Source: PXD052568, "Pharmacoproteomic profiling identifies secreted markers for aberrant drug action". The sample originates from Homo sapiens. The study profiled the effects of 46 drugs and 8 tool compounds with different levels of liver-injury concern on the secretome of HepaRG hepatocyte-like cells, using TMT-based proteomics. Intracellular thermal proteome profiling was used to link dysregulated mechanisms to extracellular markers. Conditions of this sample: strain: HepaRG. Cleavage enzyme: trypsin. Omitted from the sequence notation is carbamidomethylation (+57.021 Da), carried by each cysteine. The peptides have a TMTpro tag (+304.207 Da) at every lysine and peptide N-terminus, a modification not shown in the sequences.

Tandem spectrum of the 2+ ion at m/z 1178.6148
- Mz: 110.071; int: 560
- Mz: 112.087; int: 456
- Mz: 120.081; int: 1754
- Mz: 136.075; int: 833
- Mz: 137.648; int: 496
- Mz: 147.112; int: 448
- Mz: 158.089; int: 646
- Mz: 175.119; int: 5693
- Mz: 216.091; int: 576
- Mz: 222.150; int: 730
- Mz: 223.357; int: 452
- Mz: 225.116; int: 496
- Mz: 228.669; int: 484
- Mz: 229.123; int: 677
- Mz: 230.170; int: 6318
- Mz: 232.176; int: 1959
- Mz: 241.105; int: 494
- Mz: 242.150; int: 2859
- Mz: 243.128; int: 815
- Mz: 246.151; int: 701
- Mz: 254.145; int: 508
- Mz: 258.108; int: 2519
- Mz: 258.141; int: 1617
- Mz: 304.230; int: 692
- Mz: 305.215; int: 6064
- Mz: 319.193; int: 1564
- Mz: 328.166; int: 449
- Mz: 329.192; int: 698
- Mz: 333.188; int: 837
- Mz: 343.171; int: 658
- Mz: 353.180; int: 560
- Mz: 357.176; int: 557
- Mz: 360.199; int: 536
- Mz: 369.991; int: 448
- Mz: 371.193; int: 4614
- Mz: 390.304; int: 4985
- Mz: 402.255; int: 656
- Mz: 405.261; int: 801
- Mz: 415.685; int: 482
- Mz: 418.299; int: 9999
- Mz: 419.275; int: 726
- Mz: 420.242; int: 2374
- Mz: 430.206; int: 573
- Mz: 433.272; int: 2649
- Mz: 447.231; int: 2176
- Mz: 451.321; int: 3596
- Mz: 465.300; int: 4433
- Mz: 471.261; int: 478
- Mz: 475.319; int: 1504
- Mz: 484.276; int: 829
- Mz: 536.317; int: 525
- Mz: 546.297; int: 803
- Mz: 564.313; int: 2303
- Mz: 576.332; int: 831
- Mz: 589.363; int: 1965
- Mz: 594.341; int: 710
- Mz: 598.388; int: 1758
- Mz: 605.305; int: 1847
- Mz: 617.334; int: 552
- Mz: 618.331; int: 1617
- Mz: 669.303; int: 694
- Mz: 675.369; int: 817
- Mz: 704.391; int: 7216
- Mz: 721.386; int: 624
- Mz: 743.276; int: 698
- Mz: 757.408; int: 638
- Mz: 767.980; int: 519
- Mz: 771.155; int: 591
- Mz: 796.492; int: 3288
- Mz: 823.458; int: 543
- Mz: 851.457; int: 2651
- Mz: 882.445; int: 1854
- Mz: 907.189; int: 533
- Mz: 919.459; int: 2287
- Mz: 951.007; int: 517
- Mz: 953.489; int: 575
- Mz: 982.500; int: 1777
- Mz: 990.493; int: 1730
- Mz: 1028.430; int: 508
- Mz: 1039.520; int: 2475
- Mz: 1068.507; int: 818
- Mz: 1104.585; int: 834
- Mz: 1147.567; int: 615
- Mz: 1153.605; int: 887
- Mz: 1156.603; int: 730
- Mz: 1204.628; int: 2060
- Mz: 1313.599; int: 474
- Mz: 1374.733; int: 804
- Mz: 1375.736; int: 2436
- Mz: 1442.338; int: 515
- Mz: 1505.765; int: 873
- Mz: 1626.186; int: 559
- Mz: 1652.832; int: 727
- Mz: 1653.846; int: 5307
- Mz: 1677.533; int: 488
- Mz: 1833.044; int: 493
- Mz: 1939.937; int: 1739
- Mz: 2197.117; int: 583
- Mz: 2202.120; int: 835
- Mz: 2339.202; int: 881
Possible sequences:
#1 LGNDFMGITLASSQAVSNAR [99%]
Modifications: only the fixed ones | Monoisotopic mass: 2355.2177 Da | Precursor mass error: -1.1 ppm | Bonds covered: 15 of 19 | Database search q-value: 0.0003 | Residues the ladder does not order: T9-L10, S12-Q14, N18-A19
Fragment assignments: 112.087: Imm-R-NH3, 120.081: Imm-F, 175.119: y1, 305.215: tag ion, 343.171: y3-NH3, 360.199: y3, 390.304: a1, 418.299: b1, 430.206: y4-NH3, 447.231: y4, 475.319: b2, 546.297: y5, 589.363: b3, 617.334: y6, 704.391: b4, 823.458: a5, 851.457: b5, 919.459: y9, 982.500: b6, 990.493: y10, 1039.520: b7, 1204.628: y12, 1374.733: y14, 1505.765: y15, 1652.832: y16